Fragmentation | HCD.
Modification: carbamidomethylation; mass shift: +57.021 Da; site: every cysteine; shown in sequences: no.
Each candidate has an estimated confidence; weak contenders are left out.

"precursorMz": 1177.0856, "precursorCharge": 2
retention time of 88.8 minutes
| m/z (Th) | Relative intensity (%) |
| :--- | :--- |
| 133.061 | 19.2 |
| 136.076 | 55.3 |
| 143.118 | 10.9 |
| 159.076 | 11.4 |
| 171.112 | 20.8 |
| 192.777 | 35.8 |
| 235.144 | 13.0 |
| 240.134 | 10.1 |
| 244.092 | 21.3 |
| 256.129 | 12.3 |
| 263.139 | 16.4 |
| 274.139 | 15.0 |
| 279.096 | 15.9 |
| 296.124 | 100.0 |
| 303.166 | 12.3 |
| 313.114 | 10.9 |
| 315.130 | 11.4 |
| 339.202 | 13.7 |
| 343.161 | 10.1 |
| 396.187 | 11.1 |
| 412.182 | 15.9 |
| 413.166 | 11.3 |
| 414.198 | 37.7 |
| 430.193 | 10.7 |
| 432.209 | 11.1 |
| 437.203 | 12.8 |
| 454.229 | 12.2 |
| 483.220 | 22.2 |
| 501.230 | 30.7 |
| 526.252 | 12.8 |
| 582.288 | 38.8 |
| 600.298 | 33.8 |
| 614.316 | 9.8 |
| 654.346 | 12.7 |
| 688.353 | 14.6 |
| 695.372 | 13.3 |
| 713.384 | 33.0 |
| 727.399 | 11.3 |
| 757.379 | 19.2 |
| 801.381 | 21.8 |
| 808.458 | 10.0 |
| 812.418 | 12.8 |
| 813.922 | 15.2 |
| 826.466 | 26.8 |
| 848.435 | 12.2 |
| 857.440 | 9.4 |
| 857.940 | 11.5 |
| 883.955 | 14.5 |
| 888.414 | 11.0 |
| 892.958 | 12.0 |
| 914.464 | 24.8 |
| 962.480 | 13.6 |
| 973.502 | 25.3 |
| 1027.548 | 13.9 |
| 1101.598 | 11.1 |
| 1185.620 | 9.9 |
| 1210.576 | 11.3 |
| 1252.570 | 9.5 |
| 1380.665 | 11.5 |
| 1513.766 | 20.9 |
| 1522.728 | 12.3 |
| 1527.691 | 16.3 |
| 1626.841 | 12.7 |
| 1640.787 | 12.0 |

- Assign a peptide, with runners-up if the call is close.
  AVDQSVLLM[Oxidation]KPDAELSASSVYN - 99%

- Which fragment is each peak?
  296.12 → y(2)
136.08 → Y immonium
582.29 → b(6)-H2O
414.20 → b(4)
600.30 → b(6)
713.38 → b(7)
501.23 → b(5)
826.47 → b(8)
973.50 → b(9)
483.22 → b(5)-H2O
244.09 → int(DQ)
1513.77 → b(14)
171.11 → b(2)
133.06 → y(1)
757.38 → b(14) 2+
263.14 → int(VY)
1527.69 → y(14)
279.10 → y(2)-NH3
813.92 → b(15) 2+
274.14 → int(SSV)
883.96 → b(17)-H2O 2+
695.37 → b(7)-H2O
235.14 → int(VY-CO)
526.25 → int(PDAEL)
437.20 → int(SSVY)
1626.84 → b(15)
256.13 → int(SSV-H2O)
848.44 → b(16)-H2O 2+
892.96 → b(17) 2+
1640.79 → y(15)
1380.67 → y(13)
857.94 → b(16) 2+ iso1
159.08 → int(SA)
413.17 → int(PDAE)
1101.60 → b(10)
396.19 → b(4)-H2O
143.12 → a(2)
430.19 → int(VDQS)
343.16 → int(VDQ)
808.46 → b(8)-H2O
1252.57 → y(12)
857.44 → b(16) 2+

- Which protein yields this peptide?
  Alpha-2-macroglobulin (A2M, P01023), residues 599 to 620.

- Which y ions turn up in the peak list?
  y1, y2, y12, y13, y14 and y15.

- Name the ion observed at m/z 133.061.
  m/z 133.061 is assigned as y(1), that is, the last residue (N), charge 1+.

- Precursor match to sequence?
  That is an error of +2.0 ppm, since the calculated m/z is 1177.0832.